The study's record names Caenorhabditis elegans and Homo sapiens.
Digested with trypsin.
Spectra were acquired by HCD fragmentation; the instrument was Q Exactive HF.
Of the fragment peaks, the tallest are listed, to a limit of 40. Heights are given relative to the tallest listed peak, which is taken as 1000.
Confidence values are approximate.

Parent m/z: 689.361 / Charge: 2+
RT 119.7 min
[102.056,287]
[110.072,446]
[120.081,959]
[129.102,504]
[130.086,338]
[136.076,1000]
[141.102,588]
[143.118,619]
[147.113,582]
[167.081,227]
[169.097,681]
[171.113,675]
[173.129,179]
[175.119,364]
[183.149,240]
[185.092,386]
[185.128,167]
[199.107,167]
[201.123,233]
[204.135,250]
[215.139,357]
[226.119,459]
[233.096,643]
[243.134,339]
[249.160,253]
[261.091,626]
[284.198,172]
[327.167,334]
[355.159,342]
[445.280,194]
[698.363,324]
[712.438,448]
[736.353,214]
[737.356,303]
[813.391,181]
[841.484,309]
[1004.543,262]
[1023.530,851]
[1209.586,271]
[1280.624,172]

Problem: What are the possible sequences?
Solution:
- EMLYEGPINALK, probability 0.99

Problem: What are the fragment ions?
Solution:
m/z 136.076: immonium Y
m/z 233.096: a2
m/z 261.091: b2
m/z 147.113: y1
m/z 129.102: y1-H2O
m/z 712.438: y7
m/z 130.086: y1-NH3
m/z 841.484: y8
m/z 102.056: a1
m/z 1004.543: y9
m/z 445.280: y4

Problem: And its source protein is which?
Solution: Regulator of nonsense transcripts 1 (smg-2, O76512, Caenorhabditis elegans), residues 870 to 881.